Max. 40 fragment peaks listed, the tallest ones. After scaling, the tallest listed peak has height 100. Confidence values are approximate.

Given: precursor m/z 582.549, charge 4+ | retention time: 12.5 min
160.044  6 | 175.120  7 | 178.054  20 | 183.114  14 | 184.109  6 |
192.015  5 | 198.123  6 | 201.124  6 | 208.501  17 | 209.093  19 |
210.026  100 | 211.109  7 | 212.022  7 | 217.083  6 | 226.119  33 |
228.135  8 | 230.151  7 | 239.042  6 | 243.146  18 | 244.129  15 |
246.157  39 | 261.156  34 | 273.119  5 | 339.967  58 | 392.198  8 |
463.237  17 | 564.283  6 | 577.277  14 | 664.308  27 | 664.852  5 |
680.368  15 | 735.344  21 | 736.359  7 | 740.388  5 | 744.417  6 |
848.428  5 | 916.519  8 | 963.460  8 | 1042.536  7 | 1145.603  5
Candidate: INKSENFSSKTKDLASNAMNK, probability 0.90
Mods: none | Monoisotopic mass: 2326.1587 Da | Share of listed intensity explained: 31% | Bonds covered: 9 of 20 | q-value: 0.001 | Neutral mass: 2326.167 Da | Order not shown by the fragments: I1-N2, K3-K12, N20-K21
Annotated peaks:
211.11 → b2-NH3
228.14 → b2
243.15 → y2-H2O
244.13 → y2-NH3
261.16 → y2
273.12 → int. ASN
392.20 → y3
463.24 → y4
577.28 → y5
664.31 → y6
735.34 → y7
740.39 → b13²⁺
848.43 → y8
963.46 → y9

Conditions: Proteolytic enzyme: trypsin. Setup: Q Exactive HF, HCD.